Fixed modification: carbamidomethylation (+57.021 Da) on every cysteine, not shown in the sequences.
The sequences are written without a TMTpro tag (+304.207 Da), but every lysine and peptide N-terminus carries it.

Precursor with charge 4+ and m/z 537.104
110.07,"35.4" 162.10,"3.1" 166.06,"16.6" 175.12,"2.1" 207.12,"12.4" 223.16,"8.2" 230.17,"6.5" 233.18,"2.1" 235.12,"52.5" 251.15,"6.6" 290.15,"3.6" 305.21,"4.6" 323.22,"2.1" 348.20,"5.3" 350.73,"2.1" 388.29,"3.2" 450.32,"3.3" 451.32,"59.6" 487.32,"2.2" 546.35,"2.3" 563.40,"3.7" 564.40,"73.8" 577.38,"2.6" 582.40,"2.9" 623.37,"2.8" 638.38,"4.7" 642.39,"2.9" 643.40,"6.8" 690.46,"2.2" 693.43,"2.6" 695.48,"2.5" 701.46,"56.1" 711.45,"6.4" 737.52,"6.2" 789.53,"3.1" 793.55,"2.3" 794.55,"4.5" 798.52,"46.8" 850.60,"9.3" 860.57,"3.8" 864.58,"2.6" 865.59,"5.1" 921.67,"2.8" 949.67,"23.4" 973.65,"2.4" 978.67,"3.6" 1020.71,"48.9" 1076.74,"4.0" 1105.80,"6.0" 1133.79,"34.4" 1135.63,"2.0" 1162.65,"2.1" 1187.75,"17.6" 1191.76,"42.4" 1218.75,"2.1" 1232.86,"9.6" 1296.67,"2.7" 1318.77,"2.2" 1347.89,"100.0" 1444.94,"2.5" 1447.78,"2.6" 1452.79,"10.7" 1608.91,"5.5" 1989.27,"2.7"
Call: KLVAIVDPHIK - 0.99
Molecular formula: C82[13C]21H176N18[15N]6O23
Share of listed intensity explained: 74%
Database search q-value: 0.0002
Peak labels: {"y1": 451.32, "y2": 564.40, "y3": 701.46, "y4": 798.52, "b1": 737.52, "b2": 850.60, "b3": 949.67, "b4": 1020.71, "b5": 1133.79, "b6": 1232.86, "b7": 1347.89, "b8": 1444.94, "a3": 921.67, "a5": 1105.80, "PH-28 internal": 207.12, "HI-28 internal": 223.16, "PH internal": 235.12, "HI internal": 251.15, "PHI internal": 348.20, "immonium H": 110.07, "tag ion": 305.21}

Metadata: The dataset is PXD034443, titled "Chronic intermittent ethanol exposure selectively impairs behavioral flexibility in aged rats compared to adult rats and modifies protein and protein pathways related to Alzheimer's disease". Source species: Rattus norvegicus. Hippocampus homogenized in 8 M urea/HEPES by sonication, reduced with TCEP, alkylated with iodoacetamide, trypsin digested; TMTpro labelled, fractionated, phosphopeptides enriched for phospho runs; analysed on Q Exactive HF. Sample conditions: material: hippocampus; time: young adult (8 weeks old at start); tmt mix: ethanol gavage and water gavage rats; fraction: 21. Protease for the digest: trypsin. Instrument: Q Exactive HF.